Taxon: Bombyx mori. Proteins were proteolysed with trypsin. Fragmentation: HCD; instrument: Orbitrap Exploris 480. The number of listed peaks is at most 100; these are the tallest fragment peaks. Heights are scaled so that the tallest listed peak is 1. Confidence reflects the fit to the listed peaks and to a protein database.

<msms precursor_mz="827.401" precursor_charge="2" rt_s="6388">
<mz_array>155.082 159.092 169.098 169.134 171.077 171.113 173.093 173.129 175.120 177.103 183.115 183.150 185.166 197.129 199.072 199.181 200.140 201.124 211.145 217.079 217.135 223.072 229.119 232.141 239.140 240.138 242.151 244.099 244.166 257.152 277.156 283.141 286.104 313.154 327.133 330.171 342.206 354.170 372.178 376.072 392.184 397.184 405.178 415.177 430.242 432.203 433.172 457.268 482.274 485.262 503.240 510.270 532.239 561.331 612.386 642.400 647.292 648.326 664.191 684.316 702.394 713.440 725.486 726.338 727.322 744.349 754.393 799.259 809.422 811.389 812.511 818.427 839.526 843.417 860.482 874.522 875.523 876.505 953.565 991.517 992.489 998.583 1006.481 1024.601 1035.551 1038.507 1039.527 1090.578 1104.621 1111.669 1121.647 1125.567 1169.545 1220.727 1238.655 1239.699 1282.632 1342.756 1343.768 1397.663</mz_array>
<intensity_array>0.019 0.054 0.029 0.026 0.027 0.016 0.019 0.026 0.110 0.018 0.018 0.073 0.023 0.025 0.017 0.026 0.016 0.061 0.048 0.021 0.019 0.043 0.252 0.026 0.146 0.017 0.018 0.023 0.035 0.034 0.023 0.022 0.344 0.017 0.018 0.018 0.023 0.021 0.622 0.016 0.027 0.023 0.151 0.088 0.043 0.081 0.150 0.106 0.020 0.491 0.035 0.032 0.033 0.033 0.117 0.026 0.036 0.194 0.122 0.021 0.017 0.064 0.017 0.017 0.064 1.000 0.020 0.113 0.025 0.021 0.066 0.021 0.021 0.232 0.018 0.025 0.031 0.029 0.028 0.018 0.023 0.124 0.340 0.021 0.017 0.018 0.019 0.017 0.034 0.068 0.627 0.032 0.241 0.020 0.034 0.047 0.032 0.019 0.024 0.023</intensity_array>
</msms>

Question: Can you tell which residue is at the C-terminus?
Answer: It is arginine (R).

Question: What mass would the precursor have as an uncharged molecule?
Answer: By the relation M = (m/z − 1.00728) × 2, M is 1652.787 Da.

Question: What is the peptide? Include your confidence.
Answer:
- [+42.0106]-TIDLYYVPGSAPC[+57.0215]R	99%

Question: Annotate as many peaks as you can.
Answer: {"155.082": "internal PG", "169.098": "internal AP", "169.134": "internal VP-CO", "175.120": "y(1)", "197.129": "internal VP", "201.124": "internal ID-CO", "229.119": "internal ID", "239.140": "b(2)-H2O", "257.152": "b(2)", "277.156": "internal LY", "313.154": "internal PGSA", "327.133": "internal YY", "342.206": "internal IDL", "354.170": "b(3)-H2O", "372.178": "b(3)", "392.184": "internal DLY", "415.177": "y(3)-NH3", "432.203": "y(3)", "457.268": "a(4)", "485.262": "b(4)", "503.240": "y(4)", "647.292": "y(6)", "648.326": "b(5)", "726.338": "y(7)-H2O", "727.322": "y(7)-NH3", "744.349": "y(7)", "811.389": "b(6)", "843.417": "y(8)", "1006.481": "y(9)", "1169.545": "y(10)", "1282.632": "y(11)", "1397.663": "y(12)"}

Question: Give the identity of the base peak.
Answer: m/z 744.349, ion y(7), the last 7 residues (PGSAPCR), charge 1+.

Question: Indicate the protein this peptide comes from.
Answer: Glutathione S-transferase delta (GST delta, Q60GK5), residues 2 to 15.